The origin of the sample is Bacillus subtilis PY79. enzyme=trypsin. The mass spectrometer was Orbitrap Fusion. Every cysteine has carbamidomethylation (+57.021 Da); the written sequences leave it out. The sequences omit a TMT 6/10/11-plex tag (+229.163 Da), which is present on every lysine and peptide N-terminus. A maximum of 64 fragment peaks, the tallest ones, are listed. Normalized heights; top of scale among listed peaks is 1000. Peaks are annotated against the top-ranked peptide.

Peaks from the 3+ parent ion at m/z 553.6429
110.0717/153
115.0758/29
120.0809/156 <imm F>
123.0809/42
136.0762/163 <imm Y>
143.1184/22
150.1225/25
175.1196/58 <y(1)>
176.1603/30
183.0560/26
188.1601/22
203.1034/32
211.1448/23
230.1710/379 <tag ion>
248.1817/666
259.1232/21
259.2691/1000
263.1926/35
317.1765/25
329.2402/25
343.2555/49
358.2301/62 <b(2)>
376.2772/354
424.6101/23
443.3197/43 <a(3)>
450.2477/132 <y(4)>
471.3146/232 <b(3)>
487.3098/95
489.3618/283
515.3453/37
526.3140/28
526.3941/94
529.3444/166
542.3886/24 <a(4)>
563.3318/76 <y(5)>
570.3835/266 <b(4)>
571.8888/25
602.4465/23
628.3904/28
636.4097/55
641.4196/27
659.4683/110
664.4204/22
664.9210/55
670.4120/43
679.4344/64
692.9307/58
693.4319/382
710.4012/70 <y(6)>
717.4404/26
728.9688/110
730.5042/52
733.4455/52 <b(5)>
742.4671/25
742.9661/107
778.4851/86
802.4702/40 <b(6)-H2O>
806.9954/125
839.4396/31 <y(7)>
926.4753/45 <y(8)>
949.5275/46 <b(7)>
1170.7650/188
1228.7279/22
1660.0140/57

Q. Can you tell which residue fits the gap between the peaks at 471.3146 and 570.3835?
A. The match is valine (V): gap 99.0689, residue mass 99.0684.

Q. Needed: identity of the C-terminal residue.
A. That is arginine (R).

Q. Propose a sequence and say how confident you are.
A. GAIVYSEFIGAFR (confident, 99%)

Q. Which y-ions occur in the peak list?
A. y1, y4, y5, y6, y7 and y8.

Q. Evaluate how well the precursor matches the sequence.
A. By calculation the m/z is 553.6416, which means an error of +2.3 ppm.

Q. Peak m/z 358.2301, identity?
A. The peak at m/z 358.2301 belongs to b(2), i.e. the first 2 residues (GA), charge 1+.